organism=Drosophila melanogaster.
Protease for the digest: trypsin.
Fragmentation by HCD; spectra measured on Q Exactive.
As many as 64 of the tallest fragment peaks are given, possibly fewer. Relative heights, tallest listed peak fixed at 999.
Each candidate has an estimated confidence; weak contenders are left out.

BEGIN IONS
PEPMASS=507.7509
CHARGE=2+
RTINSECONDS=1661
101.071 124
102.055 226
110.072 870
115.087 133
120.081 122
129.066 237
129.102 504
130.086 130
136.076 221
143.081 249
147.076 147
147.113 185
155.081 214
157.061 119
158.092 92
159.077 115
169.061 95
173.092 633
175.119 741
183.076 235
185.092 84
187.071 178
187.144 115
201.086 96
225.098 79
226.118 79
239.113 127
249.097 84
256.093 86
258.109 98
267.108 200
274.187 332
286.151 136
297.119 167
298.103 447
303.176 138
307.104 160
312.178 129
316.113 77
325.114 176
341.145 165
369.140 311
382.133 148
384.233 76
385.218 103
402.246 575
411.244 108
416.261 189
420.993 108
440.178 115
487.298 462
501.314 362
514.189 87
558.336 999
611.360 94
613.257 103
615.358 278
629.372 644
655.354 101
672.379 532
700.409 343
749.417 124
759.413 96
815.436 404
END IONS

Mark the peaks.
175.119 y1, 274.187 y2, 402.246 y3, 501.314 y4, 615.358 y5, 672.379 y6, 759.413 y7, 169.061 b2, 256.093 b3, 514.189 b6, 613.257 b7, 158.092 y1-NH3, 384.233 y3-H2O, 385.218 y3-NH3, 655.354 y6-NH3, 325.114 b4-H2O, 382.133 b5-H2O, 101.071 immonium Q

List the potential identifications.
[Gln->pyro-Glu]-QGSSGNVQVR, probability 99%

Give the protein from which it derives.
Translocon-associated protein subunit delta (Tapdelta, Q7KLX3), residues 89 to 98.